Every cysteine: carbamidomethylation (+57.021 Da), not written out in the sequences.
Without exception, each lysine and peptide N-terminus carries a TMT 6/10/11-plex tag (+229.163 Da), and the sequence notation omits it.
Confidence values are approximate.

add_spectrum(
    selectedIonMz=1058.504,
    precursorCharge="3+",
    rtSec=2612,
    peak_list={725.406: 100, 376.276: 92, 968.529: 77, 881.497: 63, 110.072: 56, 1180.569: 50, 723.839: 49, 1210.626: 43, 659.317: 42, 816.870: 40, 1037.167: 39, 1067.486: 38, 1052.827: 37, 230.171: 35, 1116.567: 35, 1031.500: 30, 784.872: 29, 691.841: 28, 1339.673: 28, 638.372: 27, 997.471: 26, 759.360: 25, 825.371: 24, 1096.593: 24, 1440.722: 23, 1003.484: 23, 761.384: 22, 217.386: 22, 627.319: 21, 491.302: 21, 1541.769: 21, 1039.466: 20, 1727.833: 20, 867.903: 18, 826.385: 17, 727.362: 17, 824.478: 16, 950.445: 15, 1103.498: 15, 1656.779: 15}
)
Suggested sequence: M[+15.9949]WFDNQIHEADTTENQSGVSFDK
How sure: confident
Measured neutral mass: 3172.490 Da
Order not fixed by the main ion series: M1-Q6
Fragment ions:
725.406,y4
376.276,y1
968.529,y7
881.497,y6
110.072,Imm-H
1180.569,b7
723.839,b9++
1210.626,y9
659.317,b8++
816.870,b11++
1037.167,p-CH4SO+++
1067.486,b6
1052.827,p-NH3+++
230.171,tag ion
1116.567,b7-CH4SO
1339.673,y10
638.372,y3
997.471,y16++
759.360,b10++
1096.593,y8
1440.722,y11
1003.484,b6-CH4SO
761.384,b4-CH4SO
491.302,y2
1541.769,y12
1039.466,b15++
1727.833,y14
824.478,y5
1103.498,b16++
1656.779,y13

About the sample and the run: Biological source: Rattus norvegicus. Experimental condition: material: adenohypophysis; multiplexed conditions: negative control and GnRH (gonadorelin) treated. Digestion was done with trypsin. Instrument: Q Exactive HF (fragmentation by HCD).